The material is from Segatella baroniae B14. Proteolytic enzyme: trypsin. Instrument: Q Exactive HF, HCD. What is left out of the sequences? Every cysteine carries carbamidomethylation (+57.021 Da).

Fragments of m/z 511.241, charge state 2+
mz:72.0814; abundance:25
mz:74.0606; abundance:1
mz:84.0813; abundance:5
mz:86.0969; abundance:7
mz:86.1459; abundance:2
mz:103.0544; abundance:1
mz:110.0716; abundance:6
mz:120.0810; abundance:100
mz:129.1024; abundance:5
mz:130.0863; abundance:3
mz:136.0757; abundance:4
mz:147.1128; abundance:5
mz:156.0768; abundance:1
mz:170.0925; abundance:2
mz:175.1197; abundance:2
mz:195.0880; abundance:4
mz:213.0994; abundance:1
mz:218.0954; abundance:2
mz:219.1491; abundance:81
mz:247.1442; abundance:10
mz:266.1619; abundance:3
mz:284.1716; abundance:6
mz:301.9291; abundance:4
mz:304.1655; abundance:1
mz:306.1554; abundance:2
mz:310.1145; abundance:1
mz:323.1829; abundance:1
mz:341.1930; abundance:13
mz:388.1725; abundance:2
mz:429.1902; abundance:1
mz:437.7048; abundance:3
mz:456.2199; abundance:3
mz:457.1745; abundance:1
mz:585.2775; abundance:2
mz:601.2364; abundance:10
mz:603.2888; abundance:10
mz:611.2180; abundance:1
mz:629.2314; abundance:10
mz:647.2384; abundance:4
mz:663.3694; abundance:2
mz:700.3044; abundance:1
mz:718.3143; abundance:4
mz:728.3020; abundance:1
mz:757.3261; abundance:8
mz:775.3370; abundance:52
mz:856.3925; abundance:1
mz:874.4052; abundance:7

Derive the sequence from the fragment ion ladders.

For precursor m/z 511.241 and charge 2+: neutral mass 1020.467 Da.

y series (read from the C-terminus; start 19.018, water plus a proton):
y1 147.1128: +128.0950 = K
y2 284.1716: +137.0588 = H
y3 341.1930: +57.0214 = G
y4 456.2199: +115.0269 = D
y5 603.2888: +147.0689 = F
y6 718.3143: +115.0255 = D
y7 775.3370: +57.0227 = G
y8 874.4052: +99.0682 = V
Beyond the last y ion, up to the whole peptide (MH+): 147.07 = F

b series from the N-terminal end, starting value H+ (1.007):
b2 247.1442: +246.1369 = a mass that would fit F + V
b3 304.1655: +57.0213 = G

Calculated mass 1020.466 Da; matched peptide FVGDFDGHK.

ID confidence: very strong
Ions assigned: 120.0810 is imm. F, 219.1491 is a2, 775.3370 is y7, 72.0814 is imm. V, 341.1930 is y3, 247.1442 is b2, 603.2888 is y5, 757.3261 is y7-H2O, 874.4052 is y8, 110.0716 is imm. H, 284.1716 is y2, 129.1024 is y1-H2O, 84.0813 is imm. K-NH3, 147.1128 is y1, 195.0880 is int(GH), 718.3143 is y6, 456.2199 is y4, 266.1619 is y2-H2O, 130.0863 is y1-NH3, 437.7048 is y8^2, 585.2775 is y5-H2O, 388.1725 is y7^2, 700.3044 is y6-H2O, 323.1829 is y3-H2O, 310.1145 is int(DGH), 856.3925 is y8-H2O, 304.1655 is b3